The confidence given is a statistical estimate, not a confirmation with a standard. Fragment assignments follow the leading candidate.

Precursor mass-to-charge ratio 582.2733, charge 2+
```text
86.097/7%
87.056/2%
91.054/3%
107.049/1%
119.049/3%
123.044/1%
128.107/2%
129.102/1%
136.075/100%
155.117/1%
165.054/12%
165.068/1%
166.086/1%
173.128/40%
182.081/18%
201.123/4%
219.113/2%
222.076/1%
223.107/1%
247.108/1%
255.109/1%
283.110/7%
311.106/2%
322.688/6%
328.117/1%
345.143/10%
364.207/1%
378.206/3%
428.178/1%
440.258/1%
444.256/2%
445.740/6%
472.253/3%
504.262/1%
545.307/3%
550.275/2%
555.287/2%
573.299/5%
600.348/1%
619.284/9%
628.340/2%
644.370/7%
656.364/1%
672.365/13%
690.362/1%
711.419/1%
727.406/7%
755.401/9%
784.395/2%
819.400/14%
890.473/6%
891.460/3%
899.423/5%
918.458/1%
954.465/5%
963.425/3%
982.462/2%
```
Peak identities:
182.081: y1 +Y
345.143: y2 +Y
963.425: y7
201.123: b2 +SI
472.253: b4 +DR
573.299: b5 +T
672.365: b6 +V
819.400: b7 +M[Oxidation]
982.462: b8 +Y
428.178: y3-CH4SO
784.395: y6-CH4SO
899.423: y7-CH4SO
555.287: b5-H2O
755.401: b7-CH4SO
173.128: a2
444.256: a4
545.307: a5
644.370: a6
954.465: a8
550.275: precursor-CH4SO 2+
247.108: int VM[Oxidation]
283.110: int M[Oxidation]Y-CO
311.106: int M[Oxidation]Y
504.262: int RTVM[Oxidation]
86.097: imm L/I
136.075: imm Y
Proposed sequence: SIDRTVM[Oxidation]YY
ID confidence: secure, 99%
Modified residues: oxidation on M7
Theoretical neutral mass: 1162.5329 Da
Intensity explained: 76%
Cleavages seen: 6 of 8
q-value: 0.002
Residues the ladder does not order: S1-I2, D3-R4

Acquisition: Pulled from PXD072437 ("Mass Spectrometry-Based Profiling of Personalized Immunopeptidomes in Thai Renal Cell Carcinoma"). The sample under study is from Homo sapiens. Sample conditions: material: kidney tumour tissue; clinical group: renal cell carcinoma; extract: HLA class I immunopeptides (W6/32 immunoprecipitation); fraction: 2. The peptides under study were measured in the absence of a protease digestion step. Which instrument? Q Exactive HF.